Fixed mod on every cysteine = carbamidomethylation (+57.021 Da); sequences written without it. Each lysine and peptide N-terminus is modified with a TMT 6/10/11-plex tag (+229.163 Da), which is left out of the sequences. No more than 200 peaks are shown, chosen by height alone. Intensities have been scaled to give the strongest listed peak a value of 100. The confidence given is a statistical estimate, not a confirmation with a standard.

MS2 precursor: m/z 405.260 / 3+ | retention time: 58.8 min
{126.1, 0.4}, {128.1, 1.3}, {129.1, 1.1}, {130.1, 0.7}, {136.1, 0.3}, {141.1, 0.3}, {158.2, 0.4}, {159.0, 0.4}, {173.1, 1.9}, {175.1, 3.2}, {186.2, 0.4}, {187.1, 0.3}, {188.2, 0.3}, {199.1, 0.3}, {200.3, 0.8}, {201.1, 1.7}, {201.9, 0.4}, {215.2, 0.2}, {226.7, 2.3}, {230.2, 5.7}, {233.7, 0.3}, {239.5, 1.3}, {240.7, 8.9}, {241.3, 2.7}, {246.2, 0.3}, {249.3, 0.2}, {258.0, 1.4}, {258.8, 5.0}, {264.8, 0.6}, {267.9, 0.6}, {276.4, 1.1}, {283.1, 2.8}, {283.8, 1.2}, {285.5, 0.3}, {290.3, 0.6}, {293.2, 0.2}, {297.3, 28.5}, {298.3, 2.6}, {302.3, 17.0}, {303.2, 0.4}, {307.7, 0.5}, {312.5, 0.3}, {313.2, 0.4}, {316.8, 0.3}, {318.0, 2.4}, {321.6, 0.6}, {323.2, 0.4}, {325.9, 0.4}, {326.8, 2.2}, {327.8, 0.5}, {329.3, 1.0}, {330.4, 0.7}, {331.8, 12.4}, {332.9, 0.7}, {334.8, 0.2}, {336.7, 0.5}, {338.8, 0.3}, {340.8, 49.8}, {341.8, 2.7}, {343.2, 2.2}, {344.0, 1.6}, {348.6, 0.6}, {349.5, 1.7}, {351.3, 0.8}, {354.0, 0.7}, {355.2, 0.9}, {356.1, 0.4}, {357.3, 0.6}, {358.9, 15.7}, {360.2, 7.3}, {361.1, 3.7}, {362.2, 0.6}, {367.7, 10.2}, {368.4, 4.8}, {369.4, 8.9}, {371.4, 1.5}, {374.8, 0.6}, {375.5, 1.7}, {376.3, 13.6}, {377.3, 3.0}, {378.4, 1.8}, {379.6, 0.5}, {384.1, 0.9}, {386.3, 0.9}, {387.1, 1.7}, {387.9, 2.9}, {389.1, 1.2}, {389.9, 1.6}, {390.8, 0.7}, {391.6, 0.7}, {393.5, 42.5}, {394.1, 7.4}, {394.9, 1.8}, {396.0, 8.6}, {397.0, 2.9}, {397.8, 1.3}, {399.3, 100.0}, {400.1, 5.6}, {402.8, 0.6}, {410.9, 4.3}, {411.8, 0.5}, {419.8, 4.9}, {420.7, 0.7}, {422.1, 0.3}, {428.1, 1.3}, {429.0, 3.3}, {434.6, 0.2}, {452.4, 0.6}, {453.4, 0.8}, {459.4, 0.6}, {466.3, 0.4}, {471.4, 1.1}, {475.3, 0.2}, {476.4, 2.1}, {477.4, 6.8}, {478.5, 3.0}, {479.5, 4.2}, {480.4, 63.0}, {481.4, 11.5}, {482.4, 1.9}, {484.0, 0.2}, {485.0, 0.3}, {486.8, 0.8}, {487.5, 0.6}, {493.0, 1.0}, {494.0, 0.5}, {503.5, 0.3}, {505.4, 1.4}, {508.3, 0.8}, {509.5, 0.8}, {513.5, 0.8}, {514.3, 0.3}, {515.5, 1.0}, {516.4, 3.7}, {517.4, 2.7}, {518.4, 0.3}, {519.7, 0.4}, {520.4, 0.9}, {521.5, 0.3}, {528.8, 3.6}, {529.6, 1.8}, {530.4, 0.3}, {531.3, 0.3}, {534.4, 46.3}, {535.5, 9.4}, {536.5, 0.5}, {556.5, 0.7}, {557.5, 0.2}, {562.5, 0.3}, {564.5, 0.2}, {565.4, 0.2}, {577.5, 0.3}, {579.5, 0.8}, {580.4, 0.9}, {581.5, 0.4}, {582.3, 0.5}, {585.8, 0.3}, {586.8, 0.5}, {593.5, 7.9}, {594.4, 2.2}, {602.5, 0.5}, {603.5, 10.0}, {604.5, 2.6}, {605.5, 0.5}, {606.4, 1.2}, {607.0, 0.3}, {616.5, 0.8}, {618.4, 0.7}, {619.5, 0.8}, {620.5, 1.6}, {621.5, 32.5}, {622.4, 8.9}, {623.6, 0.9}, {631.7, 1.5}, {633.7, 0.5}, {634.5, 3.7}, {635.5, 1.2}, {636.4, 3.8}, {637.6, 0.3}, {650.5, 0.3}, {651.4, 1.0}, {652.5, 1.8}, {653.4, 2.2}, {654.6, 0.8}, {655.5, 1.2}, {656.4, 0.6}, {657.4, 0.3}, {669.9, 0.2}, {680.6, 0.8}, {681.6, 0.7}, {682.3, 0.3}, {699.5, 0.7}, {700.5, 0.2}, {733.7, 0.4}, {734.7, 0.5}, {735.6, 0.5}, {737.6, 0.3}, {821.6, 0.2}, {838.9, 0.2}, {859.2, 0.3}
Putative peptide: IHLSGTK 0.99
Molecular formula: C49[13C]8H98N12[15N]2O14
Theoretical neutral mass: 1212.7596 Da
Explained intensity: 64%
Bond coverage: 6 of 6
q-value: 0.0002
Species: Synechococcus elongatus
Residues whose order the peaks leave open: none
Peaks accounted for:
* 240.7 = b2 2+
* 297.3 = b3 2+
* 302.3 = y4-H2O 2+
* 331.8 = b4-H2O 2+
* 340.8 = b4 2+
* 343.2 = b1
* 358.9 = y5-H2O 2+
* 367.7 = y5 2+
* 369.4 = b5 2+
* 376.3 = y1
* 377.3 = y1 iso1
* 399.3 = precursor-H2O 3+
* 419.8 = b6 2+
* 477.4 = y2
* 480.4 = b2
* 481.4 = b2 iso1
* 516.4 = y3-H2O
* 534.4 = y3
* 535.5 = y3 iso1
* 593.5 = b3
* 594.4 = b3 iso1
* 621.5 = y4
* 622.4 = y4 iso1

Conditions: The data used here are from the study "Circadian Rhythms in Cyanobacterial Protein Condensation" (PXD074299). Source organism: Synechococcus elongatus PCC 7942 = FACHB-805. Sample details: strain: PCC 7942; time: dusk; extract: insoluble pellet fraction. Proteolysis: trypsin. Acquisition: CID on Orbitrap Fusion Lumos. MS2 resolution: low (0.5 m/z tolerance).